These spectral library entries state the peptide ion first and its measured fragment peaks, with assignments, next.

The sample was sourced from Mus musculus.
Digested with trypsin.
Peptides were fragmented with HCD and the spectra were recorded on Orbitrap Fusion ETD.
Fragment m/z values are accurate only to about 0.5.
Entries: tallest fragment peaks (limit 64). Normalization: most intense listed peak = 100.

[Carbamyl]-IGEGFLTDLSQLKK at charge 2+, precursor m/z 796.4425
129.11 | 44% = a1 / 130.11 | 9% / 147.07 | 16% = y1 / 157.02 | 21% = b1 / 187.09 | 12%
214.10 | 20% = b2 / 244.04 | 31% / 275.20 | 14% = y2 / 343.18 | 18% = b3 / 357.17 | 9%
363.28 | 13% / 383.19 | 11% = b4-NH3 / 388.30 | 9% = y3 / 391.14 | 9% / 400.18 | 33% = b4
458.28 | 8% / 476.25 | 14% / 504.31 | 10% / 516.41 | 11% = y4 / 519.35 | 8% = a5
523.26 | 9% = y9++ / 530.26 | 8% = b5-NH3 / 547.25 | 25% = b5 / 596.89 | 14% = y10++ / 603.39 | 21% = y5
605.36 | 8% / 625.58 | 38% = y11++ / 690.23 | 15% / 700.61 | 11% / 709.50 | 11% = y13-H2O++
716.52 | 37% = y6 / 717.44 | 10% = y6 iso1 / 718.53 | 100% = y13++ / 719.44 | 10% / 720.30 | 8%
750.82 | 22% / 755.56 | 11% / 757.43 | 9% / 762.56 | 11% / 765.80 | 14%
766.53 | 13% / 773.80 | 10% / 774.88 | 82% / 775.50 | 44% / 778.87 | 65%
779.59 | 31% / 784.09 | 23% / 785.06 | 64% / 787.72 | 36% = p-H2O++ / 788.51 | 13%
790.03 | 17% / 790.68 | 8% / 831.53 | 29% = y7 / 832.62 | 9% = y7 iso1 / 833.38 | 11%
932.55 | 94% = y8 / 933.50 | 31% = y8 iso1 / 1045.63 | 74% = y9 / 1046.63 | 28% = y9 iso1 / 1192.64 | 16% = y10
1249.69 | 39% = y11 / 1250.68 | 17% = y11 iso1 / 1435.80 | 19% = y13 / 1436.80 | 8% = y13 iso1
Confidence: 0.85